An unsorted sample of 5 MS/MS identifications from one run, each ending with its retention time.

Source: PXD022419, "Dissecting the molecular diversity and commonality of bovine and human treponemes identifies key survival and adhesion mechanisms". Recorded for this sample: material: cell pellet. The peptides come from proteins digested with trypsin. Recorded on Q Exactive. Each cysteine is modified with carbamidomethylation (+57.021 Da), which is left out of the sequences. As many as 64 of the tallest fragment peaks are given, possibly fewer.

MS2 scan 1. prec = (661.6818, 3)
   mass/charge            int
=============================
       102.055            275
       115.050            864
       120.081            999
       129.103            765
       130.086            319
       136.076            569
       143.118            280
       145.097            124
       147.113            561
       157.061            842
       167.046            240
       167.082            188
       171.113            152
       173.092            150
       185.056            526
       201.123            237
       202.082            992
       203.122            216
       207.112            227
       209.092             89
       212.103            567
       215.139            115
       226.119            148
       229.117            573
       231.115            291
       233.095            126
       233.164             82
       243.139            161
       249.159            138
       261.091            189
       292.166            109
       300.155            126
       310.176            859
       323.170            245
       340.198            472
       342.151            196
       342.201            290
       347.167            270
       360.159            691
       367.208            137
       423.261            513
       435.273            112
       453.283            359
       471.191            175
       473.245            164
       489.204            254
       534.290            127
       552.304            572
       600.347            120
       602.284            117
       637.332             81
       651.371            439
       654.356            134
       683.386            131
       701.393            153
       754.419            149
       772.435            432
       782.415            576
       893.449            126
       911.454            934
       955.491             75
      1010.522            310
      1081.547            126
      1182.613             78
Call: SNPNKLFTAVEMVELYK
Reliability: almost certain
Labelled peaks: 102.06 = imm E | 120.08 = imm F | 129.10 = y1-H2O | 130.09 = y1-NH3 | 136.08 = imm Y | 143.12 = int AV-CO | 145.10 = int TA-CO | 147.11 = y1 | 171.11 = int AV | 173.09 = int TA | 185.06 = b2-NH3 | 201.12 = int VE-CO | 202.08 = b2 | 203.12 = int MV-CO | 212.10 = int NP | 229.12 = int VE | 231.12 = int MV | 233.10 = int EM-CO | 261.09 = int EM | 292.17 = y2-H2O | 300.16 = int AVE | 310.18 = y2 | 340.20 = int PNK | 342.15 = int VEM-H2O | 342.20 = int VEL | 360.16 = int VEM | 423.26 = y3 | 453.28 = int PNKL | 473.25 = int MVEL | 489.20 = int EMVE | 534.29 = y4-H2O | 552.30 = y4 | 600.35 = int PNKLF | 637.33 = b6-NH3 | 651.37 = y5 | 654.36 = b6 | 782.42 = y6 | 893.45 = y7-H2O | 911.45 = y7 | 955.49 = b9-H2O | 1010.52 = y8 | 1182.61 = y10
Recorded at 66.0 min

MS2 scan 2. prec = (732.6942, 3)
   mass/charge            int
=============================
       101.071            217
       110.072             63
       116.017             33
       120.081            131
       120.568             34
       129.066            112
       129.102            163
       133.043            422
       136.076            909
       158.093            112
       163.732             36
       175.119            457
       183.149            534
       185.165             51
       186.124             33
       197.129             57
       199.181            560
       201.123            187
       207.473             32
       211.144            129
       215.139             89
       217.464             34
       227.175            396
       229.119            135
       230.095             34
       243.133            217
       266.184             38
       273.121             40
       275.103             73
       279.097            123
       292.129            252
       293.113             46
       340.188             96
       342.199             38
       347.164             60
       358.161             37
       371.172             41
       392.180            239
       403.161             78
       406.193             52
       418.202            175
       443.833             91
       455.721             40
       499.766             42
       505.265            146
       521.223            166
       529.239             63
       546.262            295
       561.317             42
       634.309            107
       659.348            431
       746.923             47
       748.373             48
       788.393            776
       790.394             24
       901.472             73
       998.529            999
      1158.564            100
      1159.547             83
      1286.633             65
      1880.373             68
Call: ILYDIEYQCPIELQAGDR
Reliability: almost certain
Labelled peaks: 101.07 = imm Q | 129.07 = int AG | 133.04 = imm C(cam) | 136.08 = imm Y | 158.09 = y1-NH3 | 175.12 = y1 | 183.15 = int PI-CO | 199.18 = a2 | 201.12 = int DI-CO | 211.14 = int PI | 215.14 = int IE-CO | 227.18 = b2 | 229.12 = int DI | 243.13 = int IE | 273.12 = y2-NH3 | 275.10 = int EY-H2O | 279.10 = int YD | 292.13 = int YQ | 293.11 = int EY | 340.19 = int PIE | 347.16 = y3 | 358.16 = int DIE | 371.17 = int CPI | 392.18 = int LYD | 418.20 = y4 | 499.77 = y9(2+) | 505.27 = b4 | 521.22 = int YDIE | 529.24 = y5-NH3 | 546.26 = y5 | 659.35 = y6 | 788.39 = y7 | 901.47 = y8 | 998.53 = y9 | 1158.56 = y10 | 1286.63 = y11
Recorded at 63.5 min

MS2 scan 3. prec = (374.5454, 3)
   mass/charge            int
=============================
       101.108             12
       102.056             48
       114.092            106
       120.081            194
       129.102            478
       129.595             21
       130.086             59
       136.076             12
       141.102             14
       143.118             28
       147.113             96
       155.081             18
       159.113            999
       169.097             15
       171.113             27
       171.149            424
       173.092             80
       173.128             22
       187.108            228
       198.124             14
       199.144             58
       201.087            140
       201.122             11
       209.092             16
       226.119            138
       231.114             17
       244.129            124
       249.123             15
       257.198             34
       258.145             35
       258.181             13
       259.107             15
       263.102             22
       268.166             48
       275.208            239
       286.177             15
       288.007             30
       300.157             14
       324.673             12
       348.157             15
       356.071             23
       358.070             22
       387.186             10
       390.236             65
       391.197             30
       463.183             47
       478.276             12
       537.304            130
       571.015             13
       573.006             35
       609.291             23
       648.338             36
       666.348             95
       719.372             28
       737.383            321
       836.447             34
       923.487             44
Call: VVSVAEFDKK
Reliability: almost certain
Labelled peaks: 101.11 = imm K | 102.06 = imm E | 120.08 = imm F | 129.10 = y1-H2O | 129.60 = y2-NH3(2+) | 130.09 = y1-NH3 | 143.12 = int VA-CO | 147.11 = y1 | 171.11 = int VA | 171.15 = a2 | 173.09 = int AE-CO | 187.11 = y3-NH3(2+) | 199.14 = b2 | 201.09 = int AE | 244.13 = int DK | 257.20 = y2-H2O | 258.15 = int SVA | 258.18 = a3 | 263.10 = int FD | 268.17 = b3-H2O | 275.21 = y2 | 286.18 = b3 | 300.16 = int VAE | 324.67 = y5-H2O(2+) | 348.16 = int AEF | 387.19 = int SVAE | 390.24 = y3 | 391.20 = int FDK | 463.18 = int AEFD | 537.30 = y4 | 648.34 = y5-H2O | 666.35 = y5 | 719.37 = y6-H2O | 737.38 = y6 | 836.45 = y7 | 923.49 = y8
Recorded at 32.5 min

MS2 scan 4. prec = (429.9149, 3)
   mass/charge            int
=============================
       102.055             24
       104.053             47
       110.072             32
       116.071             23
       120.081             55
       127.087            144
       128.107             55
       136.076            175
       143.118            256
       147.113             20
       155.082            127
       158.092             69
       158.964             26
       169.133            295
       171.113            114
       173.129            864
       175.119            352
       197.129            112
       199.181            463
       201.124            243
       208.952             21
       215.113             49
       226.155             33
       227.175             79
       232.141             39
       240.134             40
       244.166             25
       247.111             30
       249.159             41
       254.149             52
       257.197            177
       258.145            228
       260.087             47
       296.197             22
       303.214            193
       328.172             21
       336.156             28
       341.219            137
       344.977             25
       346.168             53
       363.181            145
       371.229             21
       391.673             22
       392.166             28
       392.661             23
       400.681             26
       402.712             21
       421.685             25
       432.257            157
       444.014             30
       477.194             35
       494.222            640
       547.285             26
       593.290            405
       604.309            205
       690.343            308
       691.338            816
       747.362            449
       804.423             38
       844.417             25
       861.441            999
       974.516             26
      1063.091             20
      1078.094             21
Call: ILSIGISGDEKR
Reliability: almost certain
Labelled peaks: 102.06 = imm E | 158.09 = y1-NH3 | 175.12 = y1 | 199.18 = a2 | 227.18 = b2 | 240.13 = int SIG-H2O | 258.15 = int SIG | 260.09 = int SGD | 296.20 = b3-H2O | 303.21 = y2 | 346.17 = y6(2+) | 371.23 = int LSIG | 402.71 = y7(2+) | 432.26 = y3 | 547.29 = y4 | 604.31 = y5 | 691.34 = y6 | 804.42 = y7 | 844.42 = y8-NH3 | 861.44 = y8
Probable second peptide in the scan: IGPVMMGR/2 at m/z 430.73, with 171.11 = b2 | 232.14 = y2 | 363.18 = y3 | 494.22 = y4 | 593.29 = y5 | 690.34 = y6 | 747.36 = y7
Recorded at 38.8 min

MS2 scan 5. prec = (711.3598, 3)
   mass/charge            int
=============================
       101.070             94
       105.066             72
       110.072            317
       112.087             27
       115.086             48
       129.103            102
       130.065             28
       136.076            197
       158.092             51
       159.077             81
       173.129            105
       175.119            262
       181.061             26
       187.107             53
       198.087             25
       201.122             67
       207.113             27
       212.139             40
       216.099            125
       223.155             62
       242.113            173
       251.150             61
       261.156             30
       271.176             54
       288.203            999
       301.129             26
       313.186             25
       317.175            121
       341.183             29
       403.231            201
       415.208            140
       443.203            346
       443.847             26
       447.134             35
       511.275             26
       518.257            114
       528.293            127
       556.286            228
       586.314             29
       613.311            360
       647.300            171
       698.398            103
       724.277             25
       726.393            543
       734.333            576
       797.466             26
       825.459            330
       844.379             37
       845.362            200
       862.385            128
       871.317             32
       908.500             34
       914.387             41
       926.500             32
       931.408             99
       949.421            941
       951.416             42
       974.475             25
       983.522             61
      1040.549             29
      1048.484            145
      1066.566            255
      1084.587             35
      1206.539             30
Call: AAYHIGIVTGTVSQSEDDLR
Reliability: almost certain
Labelled peaks: 101.07 = imm Q | 110.07 = imm H | 112.09 = imm R-NH3 | 115.09 = a2 | 136.08 = imm Y | 158.09 = y1-NH3 | 159.08 = int TG | 173.13 = int VT-CO | 175.12 = y1 | 187.11 = int VS | 198.09 = int SQ-H2O | 201.12 = int VT | 216.10 = int SQ | 223.16 = int HI-CO | 251.15 = int HI | 271.18 = y2-NH3 | 288.20 = y2 | 301.13 = int YH | 403.23 = y3 | 415.21 = a4 | 443.20 = b4 | 447.13 = int SEDD | 518.26 = y4 | 528.29 = a5 | 556.29 = b5 | 613.31 = b6 | 647.30 = y5 | 698.40 = a7 | 726.39 = b7 | 734.33 = y6 | 797.47 = a8 | 825.46 = b8 | 844.38 = y7-H2O | 845.36 = y7-NH3 | 862.39 = y7 | 908.50 = b9-H2O | 926.50 = b9 | 931.41 = y8-H2O | 949.42 = y8 | 983.52 = b10 | 1048.48 = y9 | 1066.57 = b11-H2O | 1084.59 = b11 | 1206.54 = y11
Recorded at 49.6 min